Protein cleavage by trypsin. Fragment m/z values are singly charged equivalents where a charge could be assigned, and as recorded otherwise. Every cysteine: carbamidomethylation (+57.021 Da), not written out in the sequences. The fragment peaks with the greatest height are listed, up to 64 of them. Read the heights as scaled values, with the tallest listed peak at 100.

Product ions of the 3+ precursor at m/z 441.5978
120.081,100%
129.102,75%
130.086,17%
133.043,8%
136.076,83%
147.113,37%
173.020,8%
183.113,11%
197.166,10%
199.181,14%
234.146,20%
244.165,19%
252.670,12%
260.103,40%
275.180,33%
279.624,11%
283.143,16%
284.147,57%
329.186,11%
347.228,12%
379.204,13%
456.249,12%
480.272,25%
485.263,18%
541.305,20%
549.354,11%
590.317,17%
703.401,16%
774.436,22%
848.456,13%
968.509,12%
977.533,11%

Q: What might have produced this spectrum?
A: KLLGHALQDLSK 99%

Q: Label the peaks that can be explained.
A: 147.113 -> y1; 234.146 -> y2; 347.228 -> y3; 590.317 -> y5; 703.401 -> y6; 774.436 -> y7; 456.249 -> y8^2; 968.509 -> y9; 541.305 -> y10^2; 549.354 -> b5; 275.180 -> b5^2; 129.102 -> y1-H2O; 130.086 -> y1-NH3; 379.204 -> y7-NH3^2; 480.272 -> b9-NH3^2

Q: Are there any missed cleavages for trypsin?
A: 1 missed: after K1.